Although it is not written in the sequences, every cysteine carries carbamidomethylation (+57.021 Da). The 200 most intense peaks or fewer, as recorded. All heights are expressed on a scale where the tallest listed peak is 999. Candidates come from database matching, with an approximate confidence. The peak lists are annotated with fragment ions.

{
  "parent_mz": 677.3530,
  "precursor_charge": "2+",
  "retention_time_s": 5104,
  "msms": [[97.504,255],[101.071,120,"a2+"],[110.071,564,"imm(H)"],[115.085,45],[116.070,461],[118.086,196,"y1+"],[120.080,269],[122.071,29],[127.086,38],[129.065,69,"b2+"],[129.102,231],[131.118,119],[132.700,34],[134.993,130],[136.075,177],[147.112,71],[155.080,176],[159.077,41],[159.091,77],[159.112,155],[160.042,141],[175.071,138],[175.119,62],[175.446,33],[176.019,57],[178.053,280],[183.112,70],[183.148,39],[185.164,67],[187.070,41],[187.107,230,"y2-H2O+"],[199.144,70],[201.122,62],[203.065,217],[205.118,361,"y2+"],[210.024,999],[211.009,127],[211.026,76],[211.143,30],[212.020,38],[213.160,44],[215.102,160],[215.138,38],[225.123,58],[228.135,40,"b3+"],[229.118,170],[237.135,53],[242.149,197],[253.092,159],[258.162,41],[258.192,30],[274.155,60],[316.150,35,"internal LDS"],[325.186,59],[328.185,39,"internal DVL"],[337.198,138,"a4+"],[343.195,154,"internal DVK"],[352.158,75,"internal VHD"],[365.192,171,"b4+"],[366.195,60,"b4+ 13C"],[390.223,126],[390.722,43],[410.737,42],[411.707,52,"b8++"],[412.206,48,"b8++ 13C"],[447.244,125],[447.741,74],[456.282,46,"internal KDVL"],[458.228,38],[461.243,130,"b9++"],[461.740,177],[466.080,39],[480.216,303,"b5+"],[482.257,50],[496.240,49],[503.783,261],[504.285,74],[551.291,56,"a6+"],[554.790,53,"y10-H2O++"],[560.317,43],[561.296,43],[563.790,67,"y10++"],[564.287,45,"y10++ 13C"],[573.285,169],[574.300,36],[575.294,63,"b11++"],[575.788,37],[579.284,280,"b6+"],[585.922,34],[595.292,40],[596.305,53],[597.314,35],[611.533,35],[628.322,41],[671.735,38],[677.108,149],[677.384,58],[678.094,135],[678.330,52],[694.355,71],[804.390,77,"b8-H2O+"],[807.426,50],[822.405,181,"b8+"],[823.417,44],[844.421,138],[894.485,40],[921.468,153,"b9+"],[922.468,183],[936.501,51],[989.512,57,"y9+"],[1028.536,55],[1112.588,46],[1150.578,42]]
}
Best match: GAVHDVKDVLDSV
Certainty: secure
Modifications: none; Formula: C58H96N16O21; Theoretical neutral mass: 1352.6936 Da; Mass error: -1.6 ppm; Matched intensity: 31%; Bond coverage: 9 of 12; Protein match: Dermcidin (DCD, P81605); Residues: 97-109; Cleavage: one end was not made by the enzyme; Order taken from the database: G1-A2, K7-D8, L10-D11

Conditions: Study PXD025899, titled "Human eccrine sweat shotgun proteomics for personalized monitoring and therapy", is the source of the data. The sample originates from Homo sapiens. Conditions of this sample: run type: pooled QC. The protease here was trypsin. Note that the data were acquired on Q Exactive Plus with HCD fragmentation.